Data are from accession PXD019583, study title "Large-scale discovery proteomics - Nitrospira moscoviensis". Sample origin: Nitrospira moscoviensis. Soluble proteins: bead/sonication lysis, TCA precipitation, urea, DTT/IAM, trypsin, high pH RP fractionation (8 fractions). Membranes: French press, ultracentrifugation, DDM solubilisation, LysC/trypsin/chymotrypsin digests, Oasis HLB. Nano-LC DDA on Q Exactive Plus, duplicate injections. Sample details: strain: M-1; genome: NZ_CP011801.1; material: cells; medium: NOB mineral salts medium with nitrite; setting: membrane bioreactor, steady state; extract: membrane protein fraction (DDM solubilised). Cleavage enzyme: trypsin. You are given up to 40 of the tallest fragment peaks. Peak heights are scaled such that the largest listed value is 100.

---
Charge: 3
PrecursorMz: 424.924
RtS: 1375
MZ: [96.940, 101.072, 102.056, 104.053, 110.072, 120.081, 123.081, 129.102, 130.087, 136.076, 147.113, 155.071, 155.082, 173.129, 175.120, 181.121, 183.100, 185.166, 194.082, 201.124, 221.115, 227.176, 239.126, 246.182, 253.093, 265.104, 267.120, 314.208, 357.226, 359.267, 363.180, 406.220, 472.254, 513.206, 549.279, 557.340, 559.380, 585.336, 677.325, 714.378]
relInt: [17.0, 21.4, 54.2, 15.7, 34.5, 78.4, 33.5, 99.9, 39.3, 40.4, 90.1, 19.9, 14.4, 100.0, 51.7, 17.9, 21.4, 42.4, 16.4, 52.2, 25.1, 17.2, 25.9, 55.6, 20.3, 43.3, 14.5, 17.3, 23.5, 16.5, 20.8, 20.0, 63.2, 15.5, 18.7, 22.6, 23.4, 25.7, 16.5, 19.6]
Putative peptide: TVRDIESIIVK (confidence 99%)
Modifications: none | Intensity explained: 51% | Backbone bonds with an ion: 8 of 10 | Organism: Nitrospira moscoviensis | Precursor neutral mass: 1271.750 Da | Order not shown by the fragments: T1-V2, S7-I8
Fragment assignments: 102.056 = E immonium, 129.102 = y1-H2O, 130.087 = y1-NH3, 147.113 = y1, 173.129 = a2, 201.124 = b2, 246.182 = y2, 314.208 = int(SII), 357.226 = b3, 359.267 = y3, 472.254 = b4, 557.340 = a5, 559.380 = y5, 585.336 = b5, 714.378 = b6